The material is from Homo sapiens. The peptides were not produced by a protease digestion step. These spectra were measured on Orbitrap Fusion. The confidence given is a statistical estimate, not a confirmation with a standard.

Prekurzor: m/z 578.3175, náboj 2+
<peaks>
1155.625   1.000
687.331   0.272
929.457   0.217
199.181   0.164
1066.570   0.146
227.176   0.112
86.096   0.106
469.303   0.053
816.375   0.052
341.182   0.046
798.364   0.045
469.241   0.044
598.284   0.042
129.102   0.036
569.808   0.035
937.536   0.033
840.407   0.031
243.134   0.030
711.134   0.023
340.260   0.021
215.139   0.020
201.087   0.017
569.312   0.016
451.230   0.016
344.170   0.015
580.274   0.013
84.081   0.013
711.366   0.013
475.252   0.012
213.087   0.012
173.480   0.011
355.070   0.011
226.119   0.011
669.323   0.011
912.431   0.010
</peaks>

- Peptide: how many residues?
  10 residues.

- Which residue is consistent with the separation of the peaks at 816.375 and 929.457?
  Between the peaks lies a gap of 113.082, matching leucine or isoleucine (L/I), for which the residue mass is 113.084.

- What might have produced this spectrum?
  LILEPDKQEA
Reliability: 0.99
Other candidates: none found

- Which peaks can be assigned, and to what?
  475.252 [y4], 687.331 [y6], 344.170 [y6^2], 816.375 [y7], 929.457 [y8], 227.176 [b2], 340.260 [b3], 469.303 [b4], 937.536 [b8], 1066.570 [b9], 201.087 [y2-H2O], 669.323 [y6-H2O], 798.364 [y7-H2O], 912.431 [y8-NH3], 199.181 [a2], 569.312 [p-H2O^2], 569.808 [p-NH3^2], 1155.625 [p], 213.087 [int. PD], 215.139 [int. LE-CO], 243.134 [int. LE], 341.182 [int. PDK], 469.241 [int. PDKQ], 598.284 [int. PDKQE], 84.081 [imm K-NH3], 86.096 [imm L/I]

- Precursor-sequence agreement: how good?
  With a calculated m/z of 578.3164, the error comes to +1.9 ppm.

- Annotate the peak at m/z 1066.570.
  m/z 1066.570, ion b9, the first 9 residues (LILEPDKQE), charge 1+.